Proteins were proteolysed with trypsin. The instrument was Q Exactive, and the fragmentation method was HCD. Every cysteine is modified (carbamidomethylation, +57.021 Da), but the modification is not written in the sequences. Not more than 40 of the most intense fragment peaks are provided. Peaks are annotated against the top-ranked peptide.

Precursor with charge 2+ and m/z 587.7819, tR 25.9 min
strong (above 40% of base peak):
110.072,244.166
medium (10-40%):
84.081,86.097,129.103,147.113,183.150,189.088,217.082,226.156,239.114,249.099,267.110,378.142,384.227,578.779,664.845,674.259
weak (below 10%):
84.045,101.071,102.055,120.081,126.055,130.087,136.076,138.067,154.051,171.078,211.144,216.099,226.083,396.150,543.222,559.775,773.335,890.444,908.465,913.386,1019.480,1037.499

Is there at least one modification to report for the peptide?
Negative.

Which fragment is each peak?
147.113 → y1 +K
244.166 → y2 +P
908.465 → y8
1037.499 → y9 +E
267.110 → b2 +HE
396.150 → b3 +E
543.222 → b4 +F
674.259 → b5 +M
773.335 → b6 +V
129.103 → y1-H2O
130.087 → y1-NH3
226.156 → y2-H2O
384.227 → y4-H2O
890.444 → y8-H2O
1019.480 → y9-H2O
249.099 → b2-H2O
378.142 → b3-H2O
913.386 → b8-H2O
239.114 → a2
578.779 → precursor-H2O++
84.045 → immonium E-H2O
84.081 → immonium K-NH3
102.055 → immonium E
110.072 → immonium H
120.081 → immonium F

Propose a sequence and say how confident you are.
HEEFMVGTPK
Reliability: confident

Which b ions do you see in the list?
b2, b3, b4, b5 and b6.

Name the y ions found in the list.
y1, y2, y8 and y9.

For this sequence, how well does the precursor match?
A theoretical m/z of 587.7817 puts the error at +0.3 ppm.